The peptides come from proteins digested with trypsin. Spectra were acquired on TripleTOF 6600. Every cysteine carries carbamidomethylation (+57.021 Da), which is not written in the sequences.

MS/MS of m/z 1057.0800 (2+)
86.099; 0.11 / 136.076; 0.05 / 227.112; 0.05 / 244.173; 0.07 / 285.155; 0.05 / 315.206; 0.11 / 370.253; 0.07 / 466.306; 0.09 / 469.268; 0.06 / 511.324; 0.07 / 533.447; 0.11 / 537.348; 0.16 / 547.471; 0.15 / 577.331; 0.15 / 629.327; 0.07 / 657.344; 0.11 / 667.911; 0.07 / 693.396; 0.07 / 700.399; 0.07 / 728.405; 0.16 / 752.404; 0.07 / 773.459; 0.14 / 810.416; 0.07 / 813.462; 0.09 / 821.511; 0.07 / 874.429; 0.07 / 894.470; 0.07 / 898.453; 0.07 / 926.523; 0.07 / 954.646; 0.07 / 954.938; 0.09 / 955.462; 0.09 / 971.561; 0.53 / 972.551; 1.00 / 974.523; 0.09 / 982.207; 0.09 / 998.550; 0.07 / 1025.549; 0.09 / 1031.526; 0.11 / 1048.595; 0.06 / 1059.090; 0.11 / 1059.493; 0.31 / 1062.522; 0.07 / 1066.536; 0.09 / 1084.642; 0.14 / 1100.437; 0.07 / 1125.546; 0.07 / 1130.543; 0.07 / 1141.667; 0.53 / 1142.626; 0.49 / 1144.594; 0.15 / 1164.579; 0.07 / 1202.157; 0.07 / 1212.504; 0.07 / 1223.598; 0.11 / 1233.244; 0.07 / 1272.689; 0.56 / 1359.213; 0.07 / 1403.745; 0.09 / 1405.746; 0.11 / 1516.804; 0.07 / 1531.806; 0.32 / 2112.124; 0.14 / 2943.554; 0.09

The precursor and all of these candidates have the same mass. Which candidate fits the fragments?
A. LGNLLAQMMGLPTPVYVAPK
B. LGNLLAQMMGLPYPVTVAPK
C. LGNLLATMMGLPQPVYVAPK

A - LGNLLAQMMGLPTPVYVAPK. b and y ions with a match: 12 for A, 10 for B and 7 for C.

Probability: 99%
Peak identities: 315.206: y3 +APK, 577.331: y5 +YV, 773.459: y7 +PV, 971.561: y9 +PT, 1084.642: y10 +L, 1141.667: y11 +G, 1272.689: y12 +M, 1403.745: y13 +M, 1531.806: y14 +Q, 285.155: b3 +LGN, 511.324: b5 +LL, 1142.626: b11, 693.396: b7-NH3, 955.462: b9-NH3, 86.099: L/I immonium, 136.076: Y immonium